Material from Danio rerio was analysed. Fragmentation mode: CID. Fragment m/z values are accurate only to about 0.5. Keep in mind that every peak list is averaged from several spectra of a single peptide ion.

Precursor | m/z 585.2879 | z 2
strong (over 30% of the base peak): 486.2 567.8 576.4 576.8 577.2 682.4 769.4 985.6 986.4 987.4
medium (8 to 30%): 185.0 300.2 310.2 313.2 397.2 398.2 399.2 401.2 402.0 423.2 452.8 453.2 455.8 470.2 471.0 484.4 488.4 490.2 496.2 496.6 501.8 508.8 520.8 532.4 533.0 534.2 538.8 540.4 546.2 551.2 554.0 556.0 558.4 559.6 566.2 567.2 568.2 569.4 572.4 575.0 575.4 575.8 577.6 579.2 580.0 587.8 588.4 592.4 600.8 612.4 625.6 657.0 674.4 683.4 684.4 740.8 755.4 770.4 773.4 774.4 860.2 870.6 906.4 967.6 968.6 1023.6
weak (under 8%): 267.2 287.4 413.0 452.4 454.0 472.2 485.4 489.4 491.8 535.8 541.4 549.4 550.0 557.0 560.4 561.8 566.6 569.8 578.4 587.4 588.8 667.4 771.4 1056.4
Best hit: IADTSGEVSYK - very strong, 99%
Monoisotopic mass: 1168.5612 Da
Explained intensity: 31%
Order taken from the database: Y10-K11
Labelled peaks:
* 300.2 = b3
* 310.2 = y2
* 313.2 = y5²⁺
* 397.2 = y3
* 398.2 = y3+i
* 401.2 = b4
* 470.2 = b5-H2O
* 496.2 = y4
* 576.4 = precursor-H2O²⁺
* 674.4 = b7
* 682.4 = y6
* 683.4 = y6+i
* 755.4 = b8-H2O
* 769.4 = y7
* 770.4 = y7+i
* 773.4 = b8
* 985.6 = y9
* 986.4 = y9+i
* 1056.4 = y10